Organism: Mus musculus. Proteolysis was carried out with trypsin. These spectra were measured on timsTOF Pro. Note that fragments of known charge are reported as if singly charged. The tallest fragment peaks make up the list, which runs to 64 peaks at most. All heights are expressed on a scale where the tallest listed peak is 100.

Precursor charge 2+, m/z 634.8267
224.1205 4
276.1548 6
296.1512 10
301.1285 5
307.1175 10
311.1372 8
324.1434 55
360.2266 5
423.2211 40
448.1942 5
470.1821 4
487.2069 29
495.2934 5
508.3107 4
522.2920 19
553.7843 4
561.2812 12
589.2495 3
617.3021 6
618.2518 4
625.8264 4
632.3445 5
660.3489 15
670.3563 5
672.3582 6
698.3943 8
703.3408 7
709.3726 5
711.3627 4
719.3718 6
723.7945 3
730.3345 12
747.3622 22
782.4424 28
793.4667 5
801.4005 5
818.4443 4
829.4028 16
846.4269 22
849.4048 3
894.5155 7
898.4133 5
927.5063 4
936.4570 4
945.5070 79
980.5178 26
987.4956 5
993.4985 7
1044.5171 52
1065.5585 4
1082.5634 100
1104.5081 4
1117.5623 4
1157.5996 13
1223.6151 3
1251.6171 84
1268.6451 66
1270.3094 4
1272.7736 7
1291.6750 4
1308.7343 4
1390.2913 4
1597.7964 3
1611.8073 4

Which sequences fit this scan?
WHYFLVFEK - 99%

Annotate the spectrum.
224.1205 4 ?
276.1548 6 y2
296.1512 10 a2
301.1285 5 int. HY
307.1175 10 ?
311.1372 8 int. YF
324.1434 55 b2
360.2266 5 int. FLV
423.2211 40 y3
448.1942 5 int. HYF
470.1821 4 ?
487.2069 29 b3
495.2934 5 ?
508.3107 4 ?
522.2920 19 y4
553.7843 4 ?
561.2812 12 int. HYFL
589.2495 3 ?
617.3021 6 ?
618.2518 4 ?
625.8264 4 p-H2O++
632.3445 5 ?
660.3489 15 ?
670.3563 5 ?
672.3582 6 ?
698.3943 8 ?
703.3408 7 ?
709.3726 5 ?
711.3627 4 ?
719.3718 6 ?
723.7945 3 ?
730.3345 12 ?
747.3622 22 b5
782.4424 28 y6
793.4667 5 ?
801.4005 5 ?
818.4443 4 ?
829.4028 16 ?
846.4269 22 b6
849.4048 3 ?
894.5155 7 ?
898.4133 5 ?
927.5063 4 ?
936.4570 4 ?
945.5070 79 y7
980.5178 26 ?
987.4956 5 ?
993.4985 7 b7
1044.5171 52 ?
1065.5585 4 ?
1082.5634 100 y8
1104.5081 4 ?
1117.5623 4 ?
1157.5996 13 ?
1223.6151 3 ?
1251.6171 84 ?
1268.6451 66 p
1270.3094 4 ?
1272.7736 7 ?
1291.6750 4 ?
1308.7343 4 ?
1390.2913 4 ?
1597.7964 3 ?
1611.8073 4 ?

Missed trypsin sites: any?
Zero.

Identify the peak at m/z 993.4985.
The peak at m/z 993.4985 comes from b7, that is, the first 7 residues (WHYFLVF), charge 1+.

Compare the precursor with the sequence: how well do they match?
Theoretical m/z 634.8268; mass error -0.1 ppm.